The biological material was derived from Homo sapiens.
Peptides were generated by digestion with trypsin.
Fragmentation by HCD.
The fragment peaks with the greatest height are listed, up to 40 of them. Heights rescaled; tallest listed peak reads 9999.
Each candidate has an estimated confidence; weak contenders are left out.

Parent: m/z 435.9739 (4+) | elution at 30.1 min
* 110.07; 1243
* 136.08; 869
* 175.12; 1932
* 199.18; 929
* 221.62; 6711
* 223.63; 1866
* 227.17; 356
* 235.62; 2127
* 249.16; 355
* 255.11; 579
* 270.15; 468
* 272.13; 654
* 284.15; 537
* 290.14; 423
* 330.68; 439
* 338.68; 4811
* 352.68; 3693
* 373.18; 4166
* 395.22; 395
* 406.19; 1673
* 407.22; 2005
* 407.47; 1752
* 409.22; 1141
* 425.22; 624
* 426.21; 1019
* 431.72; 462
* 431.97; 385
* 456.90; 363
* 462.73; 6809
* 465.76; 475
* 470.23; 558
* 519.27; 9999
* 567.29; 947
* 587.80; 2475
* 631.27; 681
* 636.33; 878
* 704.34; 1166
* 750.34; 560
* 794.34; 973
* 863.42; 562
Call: DRTPPHLLYSDRDR - confident
Modified residues: none
Theoretical neutral mass: 1739.8703 Da
Precursor mass error: -2.2 ppm
Matched intensity: 76%
Source protein: Putative RNA-binding protein 15B (RBM15B, Q8NDT2)
Observed mass: 1739.866 Da
Order not shown by the fragments: Y9-D11
Peak assignments: 175.12 = y1 +R, 290.14 = y2 +D, 223.63 = y3++ +R, 406.19 = y6++ +YSD, 462.73 = y7++ +L, 519.27 = y8++ +L, 587.80 = y9++ +H, 636.33 = y10++ +P, 456.90 = y11+++ +P, 407.22 = y13++++ +RT, 272.13 = b2 +DR, 373.18 = b3 +T, 470.23 = b4 +P, 235.62 = b4++, 567.29 = b5 +P, 284.15 = b5++, 704.34 = b6 +H, 352.68 = b6++, 409.22 = b7++ +L, 465.76 = b8++ +L, 794.34 = y6-NH3, 255.11 = b2-NH3, 431.72 = prec-NH3++++, 199.18 = int LL-CO, 227.17 = int LL, 110.07 = imm. H, 136.08 = imm. Y, 407.47 = y13++++ 13C, 431.97 = prec-NH3++++ 13C